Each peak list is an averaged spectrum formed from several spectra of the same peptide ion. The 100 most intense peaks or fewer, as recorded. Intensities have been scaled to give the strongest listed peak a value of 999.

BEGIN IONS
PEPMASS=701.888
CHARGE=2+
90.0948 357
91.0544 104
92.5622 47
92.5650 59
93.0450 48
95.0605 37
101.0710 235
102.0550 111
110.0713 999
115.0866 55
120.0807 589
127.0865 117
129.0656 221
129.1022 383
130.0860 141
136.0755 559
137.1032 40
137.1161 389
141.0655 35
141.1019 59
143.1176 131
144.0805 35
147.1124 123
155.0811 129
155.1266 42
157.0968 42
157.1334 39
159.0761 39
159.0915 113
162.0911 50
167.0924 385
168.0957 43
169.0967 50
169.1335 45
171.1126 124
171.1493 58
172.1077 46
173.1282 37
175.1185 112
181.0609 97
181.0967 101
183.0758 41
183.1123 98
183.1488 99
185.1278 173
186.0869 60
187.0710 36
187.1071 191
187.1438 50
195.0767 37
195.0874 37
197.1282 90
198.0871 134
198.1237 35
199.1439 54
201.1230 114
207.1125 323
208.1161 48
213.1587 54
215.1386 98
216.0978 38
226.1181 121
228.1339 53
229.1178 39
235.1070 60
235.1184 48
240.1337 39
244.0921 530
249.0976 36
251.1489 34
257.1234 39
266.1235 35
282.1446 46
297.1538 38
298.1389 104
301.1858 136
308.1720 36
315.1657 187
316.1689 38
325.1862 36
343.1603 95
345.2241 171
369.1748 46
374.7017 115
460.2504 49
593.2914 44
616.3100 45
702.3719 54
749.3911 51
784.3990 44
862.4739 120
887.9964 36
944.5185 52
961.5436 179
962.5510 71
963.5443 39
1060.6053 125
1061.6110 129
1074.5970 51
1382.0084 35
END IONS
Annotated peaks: 147.1124 -> y1+ | 301.1858 -> y3+ | 593.2914 -> y5+ | 749.3911 -> y6+ | 862.4739 -> y7+ | 961.5436 -> y8+ | 1060.6053 -> y9+ | 129.0656 -> b2+ | 244.0921 -> b3+ | 343.1603 -> b4+ | 129.1022 -> y1-H2O+ | 130.0860 -> y1-NH3+ | 944.5185 -> y8-NH3+ | 101.0710 -> a2+ | 216.0978 -> a3+ | 315.1657 -> a4+ | 102.0550 -> immonium E | 136.0755 -> immonium Y | 316.1689 -> a4+ M+1 | 962.5510 -> y8+ M+1 | 963.5443 -> y8+ M+2 | 1061.6110 -> y9+ M+1
Peptide: AGDVVVIRYEGPK
Confidence: 0.99
Mods: none
Share of listed intensity explained: 32%
Bonds covered: 9 of 12
Species: Escherichia coli

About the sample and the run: Organism: Escherichia coli. Fragmentation method: HCD.